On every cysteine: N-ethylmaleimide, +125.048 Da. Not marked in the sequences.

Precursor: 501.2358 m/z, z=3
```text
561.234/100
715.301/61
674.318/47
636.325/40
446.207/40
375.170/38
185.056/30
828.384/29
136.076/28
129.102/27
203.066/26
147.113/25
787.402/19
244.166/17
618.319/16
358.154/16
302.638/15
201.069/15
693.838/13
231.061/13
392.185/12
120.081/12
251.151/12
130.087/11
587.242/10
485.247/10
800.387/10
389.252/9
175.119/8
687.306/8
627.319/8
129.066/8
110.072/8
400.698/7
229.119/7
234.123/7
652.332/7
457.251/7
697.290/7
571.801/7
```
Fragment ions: 147.113 -> y1; 375.170 -> y2; 446.207 -> y3; 561.234 -> y4; 674.318 -> y5; 787.402 -> y6; 571.801 -> y9++; 636.325 -> y10++; 693.838 -> y11++; 231.061 -> b2; 587.242 -> b5; 715.301 -> b6; 358.154 -> b6++; 828.384 -> b7; 129.102 -> y1-H2O; 130.087 -> y1-NH3; 627.319 -> y10-H2O++; 697.290 -> b6-H2O; 203.066 -> a2; 687.306 -> a6; 800.387 -> a7; 229.119 -> internal LD; 485.247 -> internal ERAQ
Best match: DDERAQLLDACK (very high)
Modified residues: only the fixed ones
Formula: C61H100N18O24S
Calculated monoisotopic mass: 1500.6879 Da
Precursor mass error: -1.5 ppm
Bond coverage: 10 of 11
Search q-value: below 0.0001
Stretches of unproven order: R4-A5

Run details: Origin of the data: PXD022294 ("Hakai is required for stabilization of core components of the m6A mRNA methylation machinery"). The sample was prepared from Drosophila melanogaster. Recorded for this sample: strain: S2R+; material: cells; genotype: control knockdown (lacZ dsRNA). The enzyme used for digestion was trypsin. The fragmentation method was HCD, and the measurements were made on Q Exactive Plus.